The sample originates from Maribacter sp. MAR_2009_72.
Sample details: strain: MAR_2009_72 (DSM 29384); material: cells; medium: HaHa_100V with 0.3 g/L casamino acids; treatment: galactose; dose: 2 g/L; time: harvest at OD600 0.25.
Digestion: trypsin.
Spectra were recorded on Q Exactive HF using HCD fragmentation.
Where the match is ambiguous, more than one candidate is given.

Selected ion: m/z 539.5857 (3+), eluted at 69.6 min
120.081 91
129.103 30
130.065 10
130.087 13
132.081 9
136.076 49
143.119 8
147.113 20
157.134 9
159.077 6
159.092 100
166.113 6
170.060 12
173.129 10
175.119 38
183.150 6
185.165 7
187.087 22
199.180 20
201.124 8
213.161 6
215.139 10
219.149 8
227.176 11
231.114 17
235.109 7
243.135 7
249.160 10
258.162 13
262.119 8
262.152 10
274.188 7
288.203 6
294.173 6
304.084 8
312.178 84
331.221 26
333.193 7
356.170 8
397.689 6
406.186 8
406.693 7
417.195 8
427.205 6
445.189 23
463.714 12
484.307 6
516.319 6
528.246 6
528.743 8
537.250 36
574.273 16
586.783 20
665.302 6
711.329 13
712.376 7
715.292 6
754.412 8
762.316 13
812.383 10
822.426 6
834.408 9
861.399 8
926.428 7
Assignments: y1 (175.119), y2 (312.178), y3 (427.205), y4 (574.273), y5 (711.329), y5^2 (356.170), y6 (812.383), y6^2 (406.693), y7 (926.428), y7^2 (463.714), y8^2 (537.250), y9^2 (586.783), b3 (445.189), y6-H2O^2 (397.689), y8-H2O^2 (528.246), a2 (231.114), a3 (417.195), FN internal (262.119), immonium F (120.081), immonium W (159.092)
Shortlist:
1. [Gln->pyro-Glu]-QFWVFNTHFDHR, 0.99
Modified residues: cyclisation to pyroglutamate on the N-terminus; Calculated monoisotopic mass: 1615.7320 Da; Explained intensity: 52%; Backbone bonds with an ion: 9 of 11; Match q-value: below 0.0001